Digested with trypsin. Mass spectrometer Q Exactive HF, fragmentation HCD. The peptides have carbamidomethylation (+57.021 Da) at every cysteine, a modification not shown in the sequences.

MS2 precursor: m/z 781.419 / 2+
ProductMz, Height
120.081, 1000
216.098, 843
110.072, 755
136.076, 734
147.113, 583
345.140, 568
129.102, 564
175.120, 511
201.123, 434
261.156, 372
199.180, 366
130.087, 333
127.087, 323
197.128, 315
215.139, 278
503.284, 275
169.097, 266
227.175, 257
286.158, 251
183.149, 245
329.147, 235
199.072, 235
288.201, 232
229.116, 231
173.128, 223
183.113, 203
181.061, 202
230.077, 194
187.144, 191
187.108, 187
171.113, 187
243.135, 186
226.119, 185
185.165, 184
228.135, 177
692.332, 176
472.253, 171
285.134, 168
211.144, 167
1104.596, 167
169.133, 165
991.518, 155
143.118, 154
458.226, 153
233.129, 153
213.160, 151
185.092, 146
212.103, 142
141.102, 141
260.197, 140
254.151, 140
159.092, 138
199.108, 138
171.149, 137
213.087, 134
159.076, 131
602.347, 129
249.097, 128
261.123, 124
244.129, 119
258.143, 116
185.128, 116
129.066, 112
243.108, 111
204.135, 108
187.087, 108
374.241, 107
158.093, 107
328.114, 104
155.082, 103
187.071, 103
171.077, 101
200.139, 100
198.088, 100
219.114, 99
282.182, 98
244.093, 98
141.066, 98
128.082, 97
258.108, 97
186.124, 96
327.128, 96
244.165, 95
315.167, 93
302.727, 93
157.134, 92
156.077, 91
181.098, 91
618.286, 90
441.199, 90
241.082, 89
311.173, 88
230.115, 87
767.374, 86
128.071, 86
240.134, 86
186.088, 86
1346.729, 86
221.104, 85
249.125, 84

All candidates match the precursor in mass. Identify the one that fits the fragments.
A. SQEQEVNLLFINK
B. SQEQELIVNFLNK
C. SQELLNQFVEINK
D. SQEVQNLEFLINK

SQELLNQFVEINK (C). Matches among the b and y ions: 6 for A, 6 for B, 11 for C and 6 for D.

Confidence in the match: 99%
Peak labels:
147.11: y1
261.16: y2
374.24: y3
503.28: y4
602.35: y5
991.52: y8
1104.60: y9
1346.73: y11
216.10: b2
345.14: b3
458.23: b4
129.10: y1-H2O
130.09: y1-NH3
244.13: y2-NH3
198.09: b2-H2O
199.07: b2-NH3
327.13: b3-H2O
328.11: b3-NH3
441.20: b4-NH3
120.08: immonium F